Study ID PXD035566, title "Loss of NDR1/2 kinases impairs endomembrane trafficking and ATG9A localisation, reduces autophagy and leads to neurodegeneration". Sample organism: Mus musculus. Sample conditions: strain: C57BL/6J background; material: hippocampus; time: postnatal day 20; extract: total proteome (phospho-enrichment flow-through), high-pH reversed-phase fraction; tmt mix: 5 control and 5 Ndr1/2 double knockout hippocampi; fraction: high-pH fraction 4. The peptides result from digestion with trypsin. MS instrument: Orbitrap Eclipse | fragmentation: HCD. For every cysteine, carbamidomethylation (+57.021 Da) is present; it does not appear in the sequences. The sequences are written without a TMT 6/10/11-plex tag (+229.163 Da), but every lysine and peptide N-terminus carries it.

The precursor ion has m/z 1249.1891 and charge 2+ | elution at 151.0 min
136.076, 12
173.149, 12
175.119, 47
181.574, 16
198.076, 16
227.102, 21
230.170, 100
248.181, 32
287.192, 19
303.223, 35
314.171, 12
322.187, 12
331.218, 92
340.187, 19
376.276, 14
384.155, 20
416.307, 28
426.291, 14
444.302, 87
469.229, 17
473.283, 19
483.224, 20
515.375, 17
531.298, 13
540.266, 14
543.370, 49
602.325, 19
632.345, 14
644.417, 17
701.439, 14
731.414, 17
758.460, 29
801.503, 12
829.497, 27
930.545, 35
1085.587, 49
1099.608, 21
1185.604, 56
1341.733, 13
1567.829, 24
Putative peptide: TLVTGGATPELEALIAEENALR [99%]
PTMs: only the fixed ones
Elemental formula: C106[13C]4H186N27[15N]O37
Calculated monoisotopic mass: 2496.3638 Da
Mass error: -0.1 ppm
Bond coverage: 13 of 21
Fragment ions:
  230.170 tag ion
  331.218 b1
  444.302 b2
  543.370 b3
  175.119 y1
  930.545 b8
  303.223 a1
  758.460 b6
  416.307 a2
  829.497 b7
  1567.829 y14
  227.102 int(PE)
  1099.608 y10
  473.283 y4
  340.187 int(PEL)
  602.325 y5
  515.375 a3
  644.417 b4
  469.229 int(PELE)
  540.266 int(PELEA)
  426.291 b2-H2O
  701.439 b5
  1341.733 y12
  314.171 int(LEA)
  801.503 a7